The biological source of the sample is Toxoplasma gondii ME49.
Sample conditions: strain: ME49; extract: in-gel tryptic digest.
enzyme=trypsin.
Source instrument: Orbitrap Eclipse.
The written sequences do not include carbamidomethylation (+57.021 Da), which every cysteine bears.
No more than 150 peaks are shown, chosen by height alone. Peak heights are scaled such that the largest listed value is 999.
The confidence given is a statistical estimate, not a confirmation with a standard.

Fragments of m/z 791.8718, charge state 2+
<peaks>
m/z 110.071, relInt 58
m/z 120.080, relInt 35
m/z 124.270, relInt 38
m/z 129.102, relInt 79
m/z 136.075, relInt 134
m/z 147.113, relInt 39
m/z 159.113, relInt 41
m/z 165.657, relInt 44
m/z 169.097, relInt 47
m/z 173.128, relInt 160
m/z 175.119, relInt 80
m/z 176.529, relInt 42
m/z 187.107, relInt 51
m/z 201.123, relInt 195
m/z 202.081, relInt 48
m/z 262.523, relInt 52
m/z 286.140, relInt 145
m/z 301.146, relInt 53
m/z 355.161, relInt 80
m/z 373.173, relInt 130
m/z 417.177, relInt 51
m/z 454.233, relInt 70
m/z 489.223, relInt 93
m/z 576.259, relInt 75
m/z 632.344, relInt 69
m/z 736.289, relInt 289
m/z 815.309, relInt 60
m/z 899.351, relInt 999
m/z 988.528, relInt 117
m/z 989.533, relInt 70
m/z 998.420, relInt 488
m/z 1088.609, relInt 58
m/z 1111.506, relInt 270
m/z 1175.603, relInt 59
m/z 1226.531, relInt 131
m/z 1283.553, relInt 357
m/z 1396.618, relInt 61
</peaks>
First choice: VSLGDLVYCSGCPR (high, 99%)
Chemical formula: C66H107N19O22S2; Precursor mass error: +0.7 ppm; Share of listed intensity explained: 78%; Bonds covered: 10 of 13; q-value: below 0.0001; Species: Toxoplasma gondii; Observed mass: 1581.729 Da; Residues the ladder does not order: V1-S2, G11-P13
Identified fragments: imm Y = 136.075; a2 = 159.113; b2-H2O = 169.097; int(SL-CO) = 173.128; y1 = 175.119; b2 = 187.107; int(SL) = 201.123; int(LGD) = 286.140; int(SLGD) = 373.173; b5-H2O = 454.233; y4 = 489.223; y5 = 576.259; y6 = 736.289; y7 = 899.351; y8 = 998.420; y9 = 1111.506; y10 = 1226.531; y11 = 1283.553; y12 = 1396.618